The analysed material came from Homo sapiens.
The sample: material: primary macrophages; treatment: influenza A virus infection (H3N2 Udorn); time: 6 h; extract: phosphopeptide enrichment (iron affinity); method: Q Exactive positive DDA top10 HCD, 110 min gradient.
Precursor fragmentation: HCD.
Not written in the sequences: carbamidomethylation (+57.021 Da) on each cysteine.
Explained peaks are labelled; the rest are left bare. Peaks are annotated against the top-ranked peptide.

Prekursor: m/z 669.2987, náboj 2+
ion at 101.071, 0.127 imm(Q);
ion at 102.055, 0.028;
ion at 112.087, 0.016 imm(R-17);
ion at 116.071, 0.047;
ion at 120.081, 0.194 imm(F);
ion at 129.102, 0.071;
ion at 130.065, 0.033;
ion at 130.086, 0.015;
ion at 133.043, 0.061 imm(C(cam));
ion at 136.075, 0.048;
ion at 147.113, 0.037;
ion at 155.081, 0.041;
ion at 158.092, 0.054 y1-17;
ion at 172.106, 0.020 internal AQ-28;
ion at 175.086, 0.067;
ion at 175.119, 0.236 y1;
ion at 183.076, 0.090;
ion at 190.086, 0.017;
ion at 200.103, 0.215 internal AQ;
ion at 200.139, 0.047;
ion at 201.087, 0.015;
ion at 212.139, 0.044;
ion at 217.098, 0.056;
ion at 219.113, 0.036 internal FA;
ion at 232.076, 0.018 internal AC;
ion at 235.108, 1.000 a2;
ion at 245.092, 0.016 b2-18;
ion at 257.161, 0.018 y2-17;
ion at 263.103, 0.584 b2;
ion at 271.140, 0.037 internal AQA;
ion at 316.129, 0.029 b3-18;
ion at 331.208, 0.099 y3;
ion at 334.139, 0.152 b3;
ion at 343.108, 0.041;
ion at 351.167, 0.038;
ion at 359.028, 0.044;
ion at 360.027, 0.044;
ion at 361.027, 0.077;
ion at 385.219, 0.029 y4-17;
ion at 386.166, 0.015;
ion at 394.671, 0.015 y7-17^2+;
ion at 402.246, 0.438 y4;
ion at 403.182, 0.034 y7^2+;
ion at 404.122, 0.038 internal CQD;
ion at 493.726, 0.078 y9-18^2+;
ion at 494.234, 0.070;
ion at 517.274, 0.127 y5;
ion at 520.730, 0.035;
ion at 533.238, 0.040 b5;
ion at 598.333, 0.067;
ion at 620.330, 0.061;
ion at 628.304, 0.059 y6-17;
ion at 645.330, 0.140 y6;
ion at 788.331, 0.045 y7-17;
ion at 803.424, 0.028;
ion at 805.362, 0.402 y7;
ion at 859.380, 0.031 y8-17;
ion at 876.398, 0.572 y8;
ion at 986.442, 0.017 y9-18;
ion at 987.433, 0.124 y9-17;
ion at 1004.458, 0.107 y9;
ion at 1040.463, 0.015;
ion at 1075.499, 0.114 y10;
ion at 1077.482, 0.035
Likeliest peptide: DFAQACQDAGVR
Probability correct: 99%
Modified residues: only the fixed ones; Mass error: -0.1 ppm; Matched intensity: 81%; Bonds covered: 9 of 11; Protein match: Pyruvate carboxylase, mitochondrial (PC, P11498); Species: Homo sapiens